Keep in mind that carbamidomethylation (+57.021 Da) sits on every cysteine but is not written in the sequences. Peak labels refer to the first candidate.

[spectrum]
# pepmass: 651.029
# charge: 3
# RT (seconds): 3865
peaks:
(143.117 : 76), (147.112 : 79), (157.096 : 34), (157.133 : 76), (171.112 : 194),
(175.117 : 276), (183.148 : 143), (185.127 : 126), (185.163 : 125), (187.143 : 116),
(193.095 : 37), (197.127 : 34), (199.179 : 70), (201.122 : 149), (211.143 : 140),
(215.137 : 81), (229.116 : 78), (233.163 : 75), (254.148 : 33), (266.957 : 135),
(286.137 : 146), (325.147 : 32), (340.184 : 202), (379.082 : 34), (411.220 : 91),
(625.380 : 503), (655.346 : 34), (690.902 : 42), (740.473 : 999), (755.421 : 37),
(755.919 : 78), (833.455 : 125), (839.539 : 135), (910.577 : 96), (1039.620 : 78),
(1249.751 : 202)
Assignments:
mz,ion
143.12,internal LG-CO
157.10,internal GV
171.11,internal LG
175.12,y1
183.15,internal PL-CO
197.13,internal VP
201.12,internal DL-CO
211.14,internal PL
229.12,internal DL
286.14,b3
325.15,b4-H2O
340.18,internal PLE
411.22,internal PLEA
625.38,y11²⁺
690.90,y12²⁺
740.47,y6
755.42,y13²⁺
839.54,y7
910.58,y8
1039.62,y9
1249.75,y11
Ranked matches:
#1 GDLGVEMPLEAVPLVQKR: 0.99
Modifications: none | Theoretical neutral mass: 1950.0608 Da | Intensity explained: 75% | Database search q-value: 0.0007 | Residues the ladder does not order: G1-L3, G4-V5, P8-L9, P13-K17

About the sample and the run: Conditions of this sample: organism: Homo sapiens; material: dental calculus (ancient). The proteins had been digested by trypsin. Run on Q Exactive HF.